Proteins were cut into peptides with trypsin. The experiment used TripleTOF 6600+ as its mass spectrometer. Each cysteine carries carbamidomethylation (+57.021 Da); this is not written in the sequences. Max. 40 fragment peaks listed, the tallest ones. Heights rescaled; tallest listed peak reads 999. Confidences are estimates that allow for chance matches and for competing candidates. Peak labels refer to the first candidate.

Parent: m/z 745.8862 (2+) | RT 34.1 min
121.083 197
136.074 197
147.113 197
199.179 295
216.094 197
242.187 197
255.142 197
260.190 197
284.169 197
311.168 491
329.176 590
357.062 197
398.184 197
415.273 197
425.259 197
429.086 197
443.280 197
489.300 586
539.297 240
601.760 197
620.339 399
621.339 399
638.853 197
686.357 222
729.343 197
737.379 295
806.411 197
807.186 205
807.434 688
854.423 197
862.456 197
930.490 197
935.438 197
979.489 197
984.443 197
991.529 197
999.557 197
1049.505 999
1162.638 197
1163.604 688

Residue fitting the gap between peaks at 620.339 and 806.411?
Observed difference: 186.072. Matching residue: tryptophan (W). Residue mass: 186.079.

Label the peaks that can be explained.
mz,ion
1049.505,y(8)
329.176,b(4)
489.300,y(4)
311.168,b(4)-H2O
620.339,y(5)
737.379,precursor-NH3++
147.113,y(1)
216.094,b(3)
242.187,y(2)-H2O
260.190,y(2)
806.411,y(6)
984.443,b(9)-H2O

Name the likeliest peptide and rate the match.
AGSILNEWMTQLK - confident, 99%